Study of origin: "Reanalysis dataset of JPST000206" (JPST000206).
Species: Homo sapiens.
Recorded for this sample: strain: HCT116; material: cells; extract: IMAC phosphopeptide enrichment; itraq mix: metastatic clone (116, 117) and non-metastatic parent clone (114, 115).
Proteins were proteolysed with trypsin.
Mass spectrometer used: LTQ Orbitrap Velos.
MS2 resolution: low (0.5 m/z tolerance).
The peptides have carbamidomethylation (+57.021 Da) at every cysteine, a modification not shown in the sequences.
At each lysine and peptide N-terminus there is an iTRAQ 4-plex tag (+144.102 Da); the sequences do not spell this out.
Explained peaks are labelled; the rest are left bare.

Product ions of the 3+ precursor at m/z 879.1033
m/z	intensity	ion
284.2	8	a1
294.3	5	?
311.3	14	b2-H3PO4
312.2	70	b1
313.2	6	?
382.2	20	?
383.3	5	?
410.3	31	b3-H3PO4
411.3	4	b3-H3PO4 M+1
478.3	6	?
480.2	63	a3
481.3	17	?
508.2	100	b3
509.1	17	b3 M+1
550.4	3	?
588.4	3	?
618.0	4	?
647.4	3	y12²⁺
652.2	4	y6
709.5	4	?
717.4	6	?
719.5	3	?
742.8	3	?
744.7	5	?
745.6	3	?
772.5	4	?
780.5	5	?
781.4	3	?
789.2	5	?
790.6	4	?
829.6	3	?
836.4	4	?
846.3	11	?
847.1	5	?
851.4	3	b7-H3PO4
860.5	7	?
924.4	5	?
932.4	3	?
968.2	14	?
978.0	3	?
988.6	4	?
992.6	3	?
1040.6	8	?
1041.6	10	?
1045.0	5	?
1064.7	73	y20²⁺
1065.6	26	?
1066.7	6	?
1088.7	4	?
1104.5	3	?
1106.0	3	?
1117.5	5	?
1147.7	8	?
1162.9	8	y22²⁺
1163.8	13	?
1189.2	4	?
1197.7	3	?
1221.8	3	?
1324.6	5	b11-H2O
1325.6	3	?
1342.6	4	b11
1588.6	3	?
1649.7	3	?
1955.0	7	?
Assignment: S(+79.97)PVPPSCPAPQPRPPPPPPPGER
Conf.: confident
Also possible: nothing close
Elemental formula: C112[13C]3H180N32[15N]O34PS
Theoretical neutral mass: 2634.2900 Da
Precursor error: -0.7 ppm
Intensity explained: 58%
Protein match: TANK-binding kinase 1-binding protein 1 (TBKBP1, A7MCY6)
Position in protein: 415-437
Organism: Homo sapiens
Measured neutral mass: 2634.288 Da
Residues whose order the peaks leave open: P2-V3, P4-Q11, P12-P17, P18-R23